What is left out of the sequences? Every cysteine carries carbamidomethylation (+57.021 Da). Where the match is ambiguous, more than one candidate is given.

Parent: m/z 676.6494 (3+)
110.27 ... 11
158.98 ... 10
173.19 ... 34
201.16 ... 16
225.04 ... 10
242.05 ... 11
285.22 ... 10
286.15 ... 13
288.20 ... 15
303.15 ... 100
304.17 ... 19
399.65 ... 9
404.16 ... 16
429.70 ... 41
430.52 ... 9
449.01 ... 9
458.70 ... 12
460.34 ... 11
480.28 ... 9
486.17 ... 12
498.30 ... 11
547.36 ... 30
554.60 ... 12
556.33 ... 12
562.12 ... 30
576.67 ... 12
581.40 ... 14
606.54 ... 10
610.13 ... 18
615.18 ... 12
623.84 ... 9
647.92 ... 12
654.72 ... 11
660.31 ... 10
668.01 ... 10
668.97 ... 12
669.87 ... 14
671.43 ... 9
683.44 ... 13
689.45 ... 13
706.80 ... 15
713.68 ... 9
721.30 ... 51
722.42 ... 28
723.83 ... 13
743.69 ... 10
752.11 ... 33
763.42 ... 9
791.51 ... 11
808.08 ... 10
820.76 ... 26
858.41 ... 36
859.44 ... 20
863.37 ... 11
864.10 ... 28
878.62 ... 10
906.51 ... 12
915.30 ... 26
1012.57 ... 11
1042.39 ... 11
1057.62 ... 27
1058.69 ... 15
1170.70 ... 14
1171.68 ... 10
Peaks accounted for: 110.27 [imm H]; 173.19 [a2]; 201.16 [b2]; 286.15 [y2-NH3]; 303.15 [y2]; 429.70 [y7²⁺]; 458.70 [b9²⁺]; 647.92 [y18³⁺]; 654.72 [b13²⁺]; 721.30 [y6]; 722.42 [y6 iso1]; 723.83 [y13²⁺]; 752.11 [y14²⁺]; 820.76 [y15²⁺]; 858.41 [y7]; 859.44 [y7 iso1]; 863.37 [b17²⁺]; 864.10 [y16²⁺]; 915.30 [b9]; 1042.39 [y9]; 1057.62 [b11]; 1058.69 [b11 iso1]; 1170.70 [b12]; 1171.68 [b12 iso1]
Possible peptides: {"SLTSHGFNAAALHGDMDQR": "near certain, 99%"}
PTMs: none
Molecular formula: C84H130N28O29S
Monoisotopic mass: 2026.9279 Da
Precursor mass error: -0.8 ppm
Explained intensity: 55%
Backbone bonds with an ion: 12 of 18
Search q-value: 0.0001
Precursor neutral mass: 2026.926 Da
Order not fixed by the main ion series: F7-A9, G14-D17, Q18-R19

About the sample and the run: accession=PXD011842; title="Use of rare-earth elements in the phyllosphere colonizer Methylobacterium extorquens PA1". The sample was prepared from Methylorubrum extorquens PA1. Experimental condition: strain: PA1; material: bacterial cells. The protein sample was treated with trypsin for digestion. Measured on Orbitrap Fusion (HCD). Expect fragment mass errors of up to 0.5 m/z.